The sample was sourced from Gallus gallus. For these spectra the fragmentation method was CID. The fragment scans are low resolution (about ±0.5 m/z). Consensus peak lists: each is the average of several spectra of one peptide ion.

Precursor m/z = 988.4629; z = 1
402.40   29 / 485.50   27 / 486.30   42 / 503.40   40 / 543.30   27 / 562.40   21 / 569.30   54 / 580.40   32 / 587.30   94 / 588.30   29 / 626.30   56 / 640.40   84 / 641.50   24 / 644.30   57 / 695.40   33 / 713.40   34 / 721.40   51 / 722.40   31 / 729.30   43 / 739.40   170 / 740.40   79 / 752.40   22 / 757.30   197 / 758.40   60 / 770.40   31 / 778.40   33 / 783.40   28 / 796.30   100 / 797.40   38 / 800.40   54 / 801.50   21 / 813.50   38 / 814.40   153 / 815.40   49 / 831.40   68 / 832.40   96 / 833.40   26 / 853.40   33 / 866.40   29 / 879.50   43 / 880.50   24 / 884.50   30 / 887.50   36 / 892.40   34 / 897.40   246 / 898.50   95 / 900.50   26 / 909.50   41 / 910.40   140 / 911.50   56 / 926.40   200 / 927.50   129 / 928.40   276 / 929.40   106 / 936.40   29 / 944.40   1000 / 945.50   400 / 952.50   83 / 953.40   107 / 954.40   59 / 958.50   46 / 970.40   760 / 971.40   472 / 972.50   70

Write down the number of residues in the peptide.
It has 9 residues.

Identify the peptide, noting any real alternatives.
- TSC(+57.02)HTGLGR [99%]

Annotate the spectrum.
970.40 -> precursor-H2O | 757.30 -> b7 | 739.40 -> b7-H2O | 814.40 -> b8 | 796.30 -> b8-H2O | 587.30 -> b5 | 640.40 -> y6 | 740.40 -> b7-H2O iso1 | 758.40 -> b7 iso1 | 815.40 -> b8 iso1 | 797.40 -> b8-H2O iso1 | 588.30 -> b5 iso1 | 641.50 -> y6 iso1

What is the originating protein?
Ovotransferrin (P02789), residues 132 to 140.

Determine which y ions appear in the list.
y6.

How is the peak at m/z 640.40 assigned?
m/z 640.40 is y6: the last 6 residues (HTGLGR), charge 1+.